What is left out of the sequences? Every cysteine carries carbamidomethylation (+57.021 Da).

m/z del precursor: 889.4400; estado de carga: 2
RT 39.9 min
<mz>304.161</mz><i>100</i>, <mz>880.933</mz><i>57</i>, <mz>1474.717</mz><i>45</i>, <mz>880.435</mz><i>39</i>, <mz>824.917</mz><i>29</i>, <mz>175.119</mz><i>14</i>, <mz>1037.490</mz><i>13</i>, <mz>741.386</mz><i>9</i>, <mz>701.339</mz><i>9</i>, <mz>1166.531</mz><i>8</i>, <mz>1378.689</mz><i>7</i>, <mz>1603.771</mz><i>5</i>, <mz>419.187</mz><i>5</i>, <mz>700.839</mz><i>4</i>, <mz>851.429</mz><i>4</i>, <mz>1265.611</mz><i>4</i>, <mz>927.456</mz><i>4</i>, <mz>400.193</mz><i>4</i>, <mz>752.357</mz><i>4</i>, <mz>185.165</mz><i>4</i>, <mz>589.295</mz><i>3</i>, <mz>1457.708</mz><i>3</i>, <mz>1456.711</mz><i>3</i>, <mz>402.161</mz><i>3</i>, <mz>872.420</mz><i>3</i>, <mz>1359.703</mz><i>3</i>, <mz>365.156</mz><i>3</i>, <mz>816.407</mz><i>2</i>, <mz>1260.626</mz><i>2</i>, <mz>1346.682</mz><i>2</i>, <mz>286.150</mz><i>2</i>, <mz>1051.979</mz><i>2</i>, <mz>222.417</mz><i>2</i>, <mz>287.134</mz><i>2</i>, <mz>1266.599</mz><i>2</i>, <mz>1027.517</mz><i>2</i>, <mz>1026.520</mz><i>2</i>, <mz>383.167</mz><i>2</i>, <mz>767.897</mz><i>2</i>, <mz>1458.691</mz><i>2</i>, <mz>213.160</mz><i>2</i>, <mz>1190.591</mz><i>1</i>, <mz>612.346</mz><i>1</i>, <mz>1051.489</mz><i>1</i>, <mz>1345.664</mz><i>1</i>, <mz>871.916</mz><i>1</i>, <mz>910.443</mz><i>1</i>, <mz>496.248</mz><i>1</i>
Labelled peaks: 304.161: y2, 880.933: p-NH3^2, 1474.717: b14, 880.435: p-H2O^2, 175.119: y1, 1037.490: y9, 741.386: b7, 1166.531: y10, 1378.689: y12, 1603.771: b15, 419.187: y3, 851.429: y7, 1265.611: y11, 927.456: b9, 400.193: b4, 752.357: y6, 185.165: int LV-CO, 589.295: y5, 1457.708: b14-NH3, 1456.711: b14-H2O, 402.161: y3-NH3, 1359.703: b13, 1260.626: b12, 286.150: y2-H2O, 287.134: y2-NH3, 1027.517: b10+i, 1026.520: b10, 383.167: b4-NH3, 767.897: y13^2, 213.160: int LV, 612.346: b6, 496.248: b5-NH3
Sequence: [+42.0106]-GSGRLVEGEVYAVDER
Posterior probability: 99%
Mods: acetylation on the N-terminus
Calculated mass: 1776.8642 Da
Precursor mass error: +0.7 ppm
Explained intensity: 84%
Source protein: Gamma-glutamylaminecyclotransferase (GGACT, Q9BVM4)
Position in protein: 58-73
Protein's organism: Homo sapiens
Observed mass: 1776.865 Da

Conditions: The sample was obtained from Homo sapiens. Fragmentation | HCD.